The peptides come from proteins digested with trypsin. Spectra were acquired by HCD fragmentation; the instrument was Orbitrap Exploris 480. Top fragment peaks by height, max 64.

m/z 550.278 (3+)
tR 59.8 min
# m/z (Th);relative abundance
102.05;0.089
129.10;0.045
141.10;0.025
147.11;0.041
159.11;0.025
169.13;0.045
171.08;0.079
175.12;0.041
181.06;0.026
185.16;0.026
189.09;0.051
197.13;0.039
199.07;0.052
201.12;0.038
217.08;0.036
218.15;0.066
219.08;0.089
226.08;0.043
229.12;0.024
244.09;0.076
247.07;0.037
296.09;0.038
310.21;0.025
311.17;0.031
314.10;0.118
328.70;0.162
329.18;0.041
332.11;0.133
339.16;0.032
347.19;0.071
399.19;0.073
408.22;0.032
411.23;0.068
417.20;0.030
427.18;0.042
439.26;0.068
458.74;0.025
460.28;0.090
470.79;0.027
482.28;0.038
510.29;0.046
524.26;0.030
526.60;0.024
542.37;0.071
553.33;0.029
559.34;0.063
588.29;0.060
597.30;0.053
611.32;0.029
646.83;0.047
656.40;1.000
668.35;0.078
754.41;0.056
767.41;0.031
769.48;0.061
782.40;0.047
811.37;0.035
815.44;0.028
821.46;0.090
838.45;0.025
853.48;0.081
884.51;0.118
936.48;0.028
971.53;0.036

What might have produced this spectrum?
ENIVEQDPLEHGIR - 99%

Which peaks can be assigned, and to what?
175.12 (y1), 482.28 (y4), 821.46 (y7), 411.23 (y7++), 936.48 (y8), 597.30 (y10++), 646.83 (y11++), 244.09 (b2), 524.26 (y9-NH3++), 588.29 (y10-H2O++), 226.08 (b2-H2O), 339.16 (b3-H2O), 102.05 (a1), 329.18 (a3)
Looks chimeric with: ESDLPVIEAK [z=2] - 147.11 (y1), 217.08 (b2), 218.15 (y2), 332.11 (b3), 347.19 (y3), 460.28 (y4), 559.34 (y5), 656.40 (y6), 769.48 (y7), 884.51 (y8), 971.53 (y9)